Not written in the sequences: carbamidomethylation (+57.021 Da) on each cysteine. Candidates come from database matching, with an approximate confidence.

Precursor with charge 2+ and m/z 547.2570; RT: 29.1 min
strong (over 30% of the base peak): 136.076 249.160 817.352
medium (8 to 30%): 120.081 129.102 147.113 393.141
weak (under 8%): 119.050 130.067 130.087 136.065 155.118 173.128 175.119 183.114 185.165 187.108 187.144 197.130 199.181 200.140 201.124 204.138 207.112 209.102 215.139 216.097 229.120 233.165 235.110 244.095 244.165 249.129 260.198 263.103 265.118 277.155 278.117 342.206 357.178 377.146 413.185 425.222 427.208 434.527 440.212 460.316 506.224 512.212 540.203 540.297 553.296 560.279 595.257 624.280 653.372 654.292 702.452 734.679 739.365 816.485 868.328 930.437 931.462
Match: YIYNDFMK, secure, 98%
Modifications: none
Molecular formula: C52H72N10O14S
Precursor error: +4.0 ppm
Backbone bonds with an ion: 5 of 7
Order taken from the database: N4-D5, F6-M7
Interpreted peaks: 120.081 -> imm F | 129.102 -> y(1)-H2O | 130.087 -> y(1)-NH3 | 136.076 -> imm Y | 147.113 -> y(1) | 235.110 -> internal-DF-CO | 249.160 -> a(2) | 263.103 -> internal-DF | 277.155 -> b(2) | 377.146 -> internal-NDF | 393.141 -> internal-YND | 425.222 -> y(3) | 440.212 -> b(3) | 506.224 -> internal-IYND | 654.292 -> y(5) | 817.352 -> y(6) | 930.437 -> y(7)

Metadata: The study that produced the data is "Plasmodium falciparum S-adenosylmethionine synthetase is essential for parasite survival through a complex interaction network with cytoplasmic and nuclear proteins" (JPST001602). Conditions of this sample: organism: Plasmodium falciparum; strain: NF54; extract: streptavidin pull-down of biotinylated proteins; method: nanoLC-MS/MS Orbitrap Exploris 480 DDA positive mode. The protease here was trypsin. Fragmentation | HCD.